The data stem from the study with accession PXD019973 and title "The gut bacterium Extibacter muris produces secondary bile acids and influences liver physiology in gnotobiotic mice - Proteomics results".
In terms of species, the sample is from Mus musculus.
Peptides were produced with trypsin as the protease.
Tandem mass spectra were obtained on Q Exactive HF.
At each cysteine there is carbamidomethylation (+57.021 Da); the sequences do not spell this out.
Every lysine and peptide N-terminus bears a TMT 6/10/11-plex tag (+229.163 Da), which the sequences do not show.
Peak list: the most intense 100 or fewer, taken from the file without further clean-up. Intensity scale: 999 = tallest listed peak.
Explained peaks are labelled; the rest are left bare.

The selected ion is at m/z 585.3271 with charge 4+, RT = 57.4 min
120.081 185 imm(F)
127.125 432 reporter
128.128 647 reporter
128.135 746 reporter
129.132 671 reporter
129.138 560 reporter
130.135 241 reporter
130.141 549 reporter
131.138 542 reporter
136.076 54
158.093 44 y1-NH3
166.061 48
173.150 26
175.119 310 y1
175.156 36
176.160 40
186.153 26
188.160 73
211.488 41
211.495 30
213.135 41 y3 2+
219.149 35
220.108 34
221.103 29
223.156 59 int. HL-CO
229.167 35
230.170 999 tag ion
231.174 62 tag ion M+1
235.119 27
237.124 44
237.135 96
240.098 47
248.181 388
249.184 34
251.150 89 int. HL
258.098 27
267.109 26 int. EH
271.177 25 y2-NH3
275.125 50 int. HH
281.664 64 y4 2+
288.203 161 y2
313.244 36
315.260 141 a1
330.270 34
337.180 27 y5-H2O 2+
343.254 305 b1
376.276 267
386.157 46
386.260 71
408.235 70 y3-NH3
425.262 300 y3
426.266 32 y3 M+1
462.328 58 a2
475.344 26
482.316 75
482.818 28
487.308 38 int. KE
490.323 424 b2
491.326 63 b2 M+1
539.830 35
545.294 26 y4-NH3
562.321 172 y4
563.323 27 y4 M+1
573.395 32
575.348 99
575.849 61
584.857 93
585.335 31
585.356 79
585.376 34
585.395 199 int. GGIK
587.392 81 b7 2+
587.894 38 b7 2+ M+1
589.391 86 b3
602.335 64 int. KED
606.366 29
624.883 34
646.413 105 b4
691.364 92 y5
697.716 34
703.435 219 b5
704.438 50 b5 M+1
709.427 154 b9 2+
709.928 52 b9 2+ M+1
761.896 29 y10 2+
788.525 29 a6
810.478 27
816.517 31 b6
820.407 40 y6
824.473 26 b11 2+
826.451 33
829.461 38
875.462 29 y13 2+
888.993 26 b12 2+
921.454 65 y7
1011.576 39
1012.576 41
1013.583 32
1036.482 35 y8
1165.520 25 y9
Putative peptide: IFVGGIKEDTEEHHLR - about even; alternatively LFVGGIKEDTEEHHLR - about even
The I/L forms fit the peaks equally well.
Measured neutral mass: 2337.279 Da